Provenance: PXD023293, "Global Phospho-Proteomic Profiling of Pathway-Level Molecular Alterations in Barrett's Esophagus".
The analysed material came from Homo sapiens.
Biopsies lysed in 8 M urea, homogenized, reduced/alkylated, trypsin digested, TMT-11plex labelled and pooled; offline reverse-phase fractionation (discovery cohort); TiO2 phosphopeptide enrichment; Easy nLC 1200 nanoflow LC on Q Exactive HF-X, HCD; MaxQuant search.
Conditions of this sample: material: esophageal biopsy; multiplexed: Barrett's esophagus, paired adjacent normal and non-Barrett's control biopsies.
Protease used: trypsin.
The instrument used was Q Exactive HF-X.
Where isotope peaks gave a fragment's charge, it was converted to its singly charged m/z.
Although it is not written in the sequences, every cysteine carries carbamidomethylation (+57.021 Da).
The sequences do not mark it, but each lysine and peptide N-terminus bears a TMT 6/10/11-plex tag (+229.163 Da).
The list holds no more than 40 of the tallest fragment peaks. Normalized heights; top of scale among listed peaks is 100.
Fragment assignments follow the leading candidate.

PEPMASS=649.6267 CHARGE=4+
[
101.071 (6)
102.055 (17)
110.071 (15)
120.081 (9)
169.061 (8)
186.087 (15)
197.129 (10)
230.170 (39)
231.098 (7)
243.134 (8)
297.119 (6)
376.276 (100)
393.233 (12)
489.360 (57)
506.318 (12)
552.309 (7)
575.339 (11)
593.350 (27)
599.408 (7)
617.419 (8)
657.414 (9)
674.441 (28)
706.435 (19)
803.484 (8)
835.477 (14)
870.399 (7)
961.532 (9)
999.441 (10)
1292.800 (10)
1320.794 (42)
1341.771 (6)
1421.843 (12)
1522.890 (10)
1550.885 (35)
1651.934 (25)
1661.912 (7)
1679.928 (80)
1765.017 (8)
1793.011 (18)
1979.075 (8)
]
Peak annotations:
ion	m/z
y(1)	376.276
y(2)	489.360
y(3)	617.419
y(4)	674.441
y(5)	803.484
b(1)	393.233
b(2)	506.318
b(3)	593.350
b(4)	706.435
b(5)	835.477
b(7)	1320.794
b(8)	1421.843
b(9)	1550.885
b(10)	1679.928
b(11)	1793.011
b(12)++	961.532
b(13)	1979.075
y(3)-H2O	599.408
y(4)-NH3	657.414
b(3)-H2O	575.339
b(10)-H2O	1661.912
a(7)	1292.800
a(9)	1522.890
a(10)	1651.934
a(11)	1765.017
internal GQ	186.087
internal TE	231.098
internal LE	243.134
Q immonium	101.071
E immonium	102.055
tag ion	230.170
Interpretation: YLSLEQKTEELEGQIK
Certainty: confident
PTMs: only the fixed ones
Chemical formula: C108[13C]12H198N23[15N]3O36
Calculated mass: 2594.4776 Da
Error: +0.0 ppm
Intensity explained: 90%
Bond coverage: 14 of 15
Protein: Early endosome antigen 1 (EEA1, Q15075)
Protein positions: 718-733
Precursor neutral mass: 2594.478 Da
Order taken from the database: Q6-K7